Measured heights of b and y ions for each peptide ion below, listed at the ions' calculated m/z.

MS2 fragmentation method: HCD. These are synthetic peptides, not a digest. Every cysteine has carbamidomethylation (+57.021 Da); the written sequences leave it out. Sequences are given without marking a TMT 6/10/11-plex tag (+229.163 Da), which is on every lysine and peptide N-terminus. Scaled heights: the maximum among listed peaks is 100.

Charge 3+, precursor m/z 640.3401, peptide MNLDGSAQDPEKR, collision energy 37
mz[175.119]=6 [y1]
mz[266.692]=23 [y2^2]
mz[361.211]=4 [b1]
mz[379.740]=100 [y4^2]
mz[475.254]=5 [b2]
mz[532.377]=1 [y2]
mz[588.338]=3 [b3]
mz[608.828]=10 [y9^2]
mz[666.341]=1 [y10^2]
mz[703.365]=10 [b4]
mz[758.472]=5 [y4]
mz[760.386]=2 [b5]
mz[779.905]=2 [y12^2]
mz[847.418]=3 [b6]
mz[872.951]=2 [b12^2]
mz[918.455]=2 [b7]
mz[1046.514]=1 [b8]
mz[1161.541]=12 [b9]

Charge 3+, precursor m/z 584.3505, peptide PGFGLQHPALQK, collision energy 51
mz[327.223]=1 [b1]
mz[376.276]=39 [y1]
mz[384.244]=27 [b2]
mz[504.334]=29 [y2]
mz[531.313]=38 [b3]
mz[588.334]=100 [b4]
mz[617.418]=15 [y3]
mz[688.456]=13 [y4]
mz[701.418]=29 [b5]
mz[785.508]=7 [y5]
mz[829.477]=15 [b6]

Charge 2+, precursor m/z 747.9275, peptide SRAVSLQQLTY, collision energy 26
mz[182.081]=4 [y1]
mz[283.129]=14 [y2]
mz[396.213]=2 [y3]
mz[422.266]=1 [b6^2]
mz[473.303]=1 [b2]
mz[486.295]=8 [b7^2]
mz[524.271]=2 [y4]
mz[550.325]=76 [b8^2]
mz[606.867]=95 [b9^2]
mz[643.409]=13 [b4]
mz[652.330]=2 [y5]
mz[657.391]=100 [b10^2]
mz[843.525]=6 [b6]
mz[971.584]=17 [b7]
mz[1099.642]=16 [b8]
mz[1178.653]=1 [y10]
mz[1212.726]=13 [b9]
mz[1313.774]=1 [b10]

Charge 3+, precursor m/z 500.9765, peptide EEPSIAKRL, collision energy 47
mz[132.102]=1 [y1]
mz[288.203]=6 [y2]
mz[358.753]=5 [y4^2]
mz[359.213]=60 [b1]
mz[415.295]=1 [y5^2]
mz[458.811]=2 [y6^2]
mz[488.255]=100 [b2]
mz[507.337]=22 [y7^2]
mz[571.858]=4 [y8^2]
mz[585.308]=10 [b3]
mz[672.340]=35 [b4]
mz[716.498]=3 [y4]
mz[785.424]=6 [b5]
mz[916.614]=2 [y6]
mz[1013.667]=5 [y7]

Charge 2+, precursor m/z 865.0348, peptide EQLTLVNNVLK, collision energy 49
mz[359.213]=94 [b1]
mz[376.276]=47 [y1]
mz[487.271]=100 [b2]
mz[489.360]=28 [y2]
mz[588.428]=6 [y3]
mz[600.355]=49 [b3]
mz[701.403]=57 [b4]
mz[814.487]=24 [b5]
mz[816.514]=4 [y5]
mz[913.556]=10 [b6]
mz[915.582]=2 [y6]
mz[1027.599]=5 [b7]
mz[1141.641]=3 [b8]

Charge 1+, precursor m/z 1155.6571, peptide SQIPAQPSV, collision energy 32
mz[205.118]=3 [y2]
mz[302.171]=10 [y3]
mz[317.202]=8 [b1]
mz[430.230]=2 [y4]
mz[445.261]=75 [b2]
mz[558.345]=100 [b3]
mz[598.320]=13 [y6]
mz[655.398]=5 [b4]
mz[711.404]=2 [y7]
mz[726.435]=21 [b5]
mz[854.493]=44 [b6]
mz[1038.578]=2 [b8]

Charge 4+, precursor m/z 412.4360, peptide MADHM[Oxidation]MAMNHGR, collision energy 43
mz[175.119]=23 [y1]
mz[185.103]=14 [y3^2]
mz[232.140]=55 [y2]
mz[242.125]=3 [y4^2]
mz[342.670]=64 [b4^2]
mz[361.211]=20 [b1]
mz[369.199]=18 [y3]
mz[408.684]=1 [y7^2]
mz[416.188]=18 [b5^2]
mz[432.248]=19 [b2]
mz[483.242]=15 [y4]
mz[547.275]=100 [b3]
mz[614.283]=8 [y5]
mz[684.334]=12 [b4]
mz[685.320]=11 [y6]
mz[816.360]=2 [y7]

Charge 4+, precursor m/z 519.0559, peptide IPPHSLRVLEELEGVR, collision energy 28
mz[175.119]=11 [y1]
mz[287.171]=6 [y5^2]
mz[331.209]=33 [y3]
mz[337.713]=45 [b4^2]
mz[343.254]=51 [b1]
mz[344.217]=2 [b7^3]
mz[377.240]=3 [b8^3]
mz[381.229]=9 [b5^2]
mz[414.934]=4 [b9^3]
mz[440.307]=9 [b2]
mz[457.949]=21 [b10^3]
mz[460.251]=43 [y4]
mz[500.963]=46 [b11^3]
mz[512.955]=2 [y13^3]
mz[537.360]=8 [b3]
mz[538.657]=17 [b12^3]
mz[573.336]=15 [y5]
mz[577.656]=10 [y15^3]
mz[581.672]=10 [b13^3]
mz[600.341]=2 [y10^2]
mz[600.679]=4 [b14^3]
mz[621.898]=3 [b9^2]
mz[656.883]=14 [y11^2]
mz[686.419]=7 [b10^2]
mz[700.399]=100 [y12^2]
mz[702.378]=8 [y6]
mz[750.940]=38 [b11^2]
mz[768.928]=20 [y13^2]
mz[807.482]=9 [b12^2]
mz[817.455]=2 [y14^2]
mz[831.421]=3 [y7]
mz[900.514]=3 [b14^2]

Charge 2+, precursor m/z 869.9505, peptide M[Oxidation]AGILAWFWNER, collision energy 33
mz[175.119]=100 [y1]
mz[304.162]=14 [y2]
mz[377.206]=55 [b1]
mz[418.204]=26 [y3]
mz[448.243]=21 [b2]
mz[505.264]=21 [b3]
mz[604.284]=24 [y4]
mz[618.348]=50 [b4]
mz[731.432]=42 [b5]
mz[751.352]=38 [y5]
mz[802.469]=59 [b6]
mz[937.432]=36 [y6]
mz[988.549]=25 [b7]
mz[1008.469]=45 [y7]
mz[1121.553]=68 [y8]
mz[1135.617]=25 [b8]
mz[1291.658]=47 [y10]
mz[1362.695]=78 [y11]

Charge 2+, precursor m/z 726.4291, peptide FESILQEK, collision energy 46
mz[376.276]=29 [y1]
mz[377.239]=45 [b1]
mz[505.318]=16 [y2]
mz[506.281]=81 [b2]
mz[593.313]=100 [b3]
mz[633.377]=12 [y3]
mz[706.397]=27 [b4]
mz[746.461]=10 [y4]
mz[819.481]=11 [b5]
mz[859.545]=2 [y5]
mz[946.577]=1 [y6]
mz[947.540]=4 [b6]

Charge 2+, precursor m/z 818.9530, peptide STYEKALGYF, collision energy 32
mz[166.086]=2 [y1]
mz[317.202]=21 [b1]
mz[329.150]=5 [y2]
mz[418.250]=15 [b2]
mz[534.310]=38 [b5^2]
mz[569.829]=81 [b6^2]
mz[581.313]=12 [b3]
mz[626.371]=100 [b7^2]
mz[654.882]=97 [b8^2]
mz[710.356]=25 [b4]
mz[736.414]=72 [b9^2]
mz[927.550]=15 [y6]
mz[1056.593]=6 [y7]
mz[1067.614]=5 [b5]
mz[1138.651]=4 [b6]
mz[1219.656]=7 [y8]
mz[1308.756]=2 [b8]
mz[1320.704]=8 [y9]

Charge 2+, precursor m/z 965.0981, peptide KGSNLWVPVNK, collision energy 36
mz[376.276]=16 [y1]
mz[479.808]=7 [b5^2]
mz[490.319]=20 [y2]
mz[572.848]=14 [b6^2]
mz[587.428]=15 [b1]
mz[589.387]=2 [y3]
mz[622.382]=14 [b7^2]
mz[644.450]=4 [b2]
mz[686.440]=100 [y4]
mz[731.482]=3 [b3]
mz[785.508]=13 [y5]
mz[845.525]=14 [b4]
mz[958.609]=22 [b5]
mz[971.588]=7 [y6]
mz[1084.672]=3 [y7]
mz[1144.688]=50 [b6]
mz[1198.715]=2 [y8]
mz[1243.756]=56 [b7]
mz[1285.747]=1 [y9]
mz[1342.768]=5 [y10]
mz[1439.877]=3 [b9]
mz[1553.920]=3 [b10]

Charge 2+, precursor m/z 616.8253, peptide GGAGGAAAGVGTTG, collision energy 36
mz[177.087]=21 [y2]
mz[278.135]=3 [y3]
mz[287.192]=1 [b1]
mz[335.156]=1 [y4]
mz[344.213]=1 [b2]
mz[415.250]=4 [b3]
mz[434.225]=1 [y5]
mz[472.272]=3 [b4]
mz[529.293]=12 [b5]
mz[600.330]=45 [b6]
mz[671.367]=53 [b7]
mz[742.405]=34 [b8]
mz[799.426]=100 [b9]
mz[898.494]=22 [b10]
mz[955.516]=13 [b11]
mz[1056.564]=1 [b12]

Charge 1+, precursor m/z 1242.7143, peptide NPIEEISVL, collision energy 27
mz[344.213]=38 [b1]
mz[441.266]=3 [b2]
mz[554.350]=23 [b3]
mz[683.393]=32 [b4]
mz[812.435]=67 [b5]
mz[899.508]=11 [y8]
mz[925.519]=100 [b6]
mz[1012.551]=64 [b7]
mz[1111.620]=61 [b8]